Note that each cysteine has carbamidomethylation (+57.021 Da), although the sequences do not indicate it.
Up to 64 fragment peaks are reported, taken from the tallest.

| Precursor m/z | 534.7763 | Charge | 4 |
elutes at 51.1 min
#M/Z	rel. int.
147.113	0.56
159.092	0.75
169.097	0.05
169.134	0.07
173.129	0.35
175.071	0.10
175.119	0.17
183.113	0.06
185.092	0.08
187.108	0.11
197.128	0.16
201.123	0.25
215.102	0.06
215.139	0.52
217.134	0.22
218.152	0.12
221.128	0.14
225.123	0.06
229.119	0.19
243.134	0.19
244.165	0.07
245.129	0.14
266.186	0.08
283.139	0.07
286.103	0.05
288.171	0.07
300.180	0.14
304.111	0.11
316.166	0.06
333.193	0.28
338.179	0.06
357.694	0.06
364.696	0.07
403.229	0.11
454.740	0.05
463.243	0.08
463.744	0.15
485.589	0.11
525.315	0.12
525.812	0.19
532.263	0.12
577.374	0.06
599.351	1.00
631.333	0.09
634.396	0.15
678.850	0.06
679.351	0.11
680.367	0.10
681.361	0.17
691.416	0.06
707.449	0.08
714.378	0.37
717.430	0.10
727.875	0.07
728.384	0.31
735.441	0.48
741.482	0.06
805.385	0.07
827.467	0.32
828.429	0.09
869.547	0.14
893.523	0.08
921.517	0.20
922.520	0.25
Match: DSTLSLHLSTPANAPVGHYR (90%)
Modifications: none
Formula: C93H146N28O30
Calculated monoisotopic mass: 2135.0760 Da
Mass error: +0.1 ppm
Intensity explained: 11%
Bond coverage: 6 of 19
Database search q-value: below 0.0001
Source protein: Protein-glutamine gamma-glutamyltransferase 2 (TGM2, P51176)
Position in protein: 97-116
Assignments:
175.071: a2
175.119: y1
286.103: b3-H2O
304.111: b3
316.166: y5^2+
338.179: y2
364.696: y6^2+
532.263: y4
631.333: y5
728.384: y6

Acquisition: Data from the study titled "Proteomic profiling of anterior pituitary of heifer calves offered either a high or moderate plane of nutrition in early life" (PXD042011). Species sampled: Bos taurus. Conditions of this sample: material: anterior pituitary; time: 21 weeks of age. The digestion used trypsin. Acquisition details: instrument Q Exactive HF, fragmentation HCD.